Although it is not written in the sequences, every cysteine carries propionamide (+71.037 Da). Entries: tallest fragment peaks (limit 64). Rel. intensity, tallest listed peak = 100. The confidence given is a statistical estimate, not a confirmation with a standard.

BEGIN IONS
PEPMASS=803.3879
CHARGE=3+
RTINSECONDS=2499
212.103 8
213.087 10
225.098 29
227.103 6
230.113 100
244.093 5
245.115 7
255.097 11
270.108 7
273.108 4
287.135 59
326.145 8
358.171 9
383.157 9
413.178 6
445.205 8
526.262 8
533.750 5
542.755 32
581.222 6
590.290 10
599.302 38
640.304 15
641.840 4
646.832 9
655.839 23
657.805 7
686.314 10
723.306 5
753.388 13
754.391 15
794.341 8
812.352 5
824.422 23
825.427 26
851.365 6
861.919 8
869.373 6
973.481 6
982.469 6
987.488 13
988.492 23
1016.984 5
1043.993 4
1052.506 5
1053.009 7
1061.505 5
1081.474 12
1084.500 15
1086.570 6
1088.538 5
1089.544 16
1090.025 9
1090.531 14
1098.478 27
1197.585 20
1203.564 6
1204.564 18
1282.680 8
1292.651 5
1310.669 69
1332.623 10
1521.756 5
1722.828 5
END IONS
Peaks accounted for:
230.113 → y2
287.135 → y3
358.171 → y4
445.205 → y5
686.314 → y8
1098.478 → y13
225.098 → b2
326.145 → b3
413.178 → b4
1084.500 → b10
542.755 → b10^2
1197.585 → b11
599.302 → b11^2
1310.669 → b12
655.839 → b12^2
1521.756 → b14
1722.828 → b17
861.919 → b17^2
982.469 → b20^2
1061.505 → b22^2
1090.025 → b23^2
212.103 → y2-18
213.087 → y2-17
270.108 → y3-17
869.373 → y11-18
581.222 → b6-18
533.750 → b10-18^2
590.290 → b11-18^2
1292.651 → b12-18
646.832 → b12-18^2
824.422 → b16-18^2
973.481 → b20-18^2
1016.984 → b21-18^2
1052.506 → b22-18^2
1053.009 → b22-17^2
1282.680 → a12
1090.531 → b23^2 13C
Shortlist:
* SHTSEGTRLDIIPNSGGPGSSAGPN: 99%
PTMs: none; Elemental formula: C98H158N32O39; Error: +2.3 ppm; Matched intensity: 70%; Bond coverage: 12 of 24; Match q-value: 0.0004; From protein: Protein NDRG1 (NDRG1, Q3SYX0); Protein positions: 354-378; Specificity: one end was not made by the enzyme

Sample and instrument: Taxonomy: Bos taurus. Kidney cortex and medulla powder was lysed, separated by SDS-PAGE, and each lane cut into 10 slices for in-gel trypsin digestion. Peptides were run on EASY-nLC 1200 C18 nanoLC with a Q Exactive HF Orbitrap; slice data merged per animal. Protease for the digest: trypsin. For these measurements the instrument was Q Exactive HF.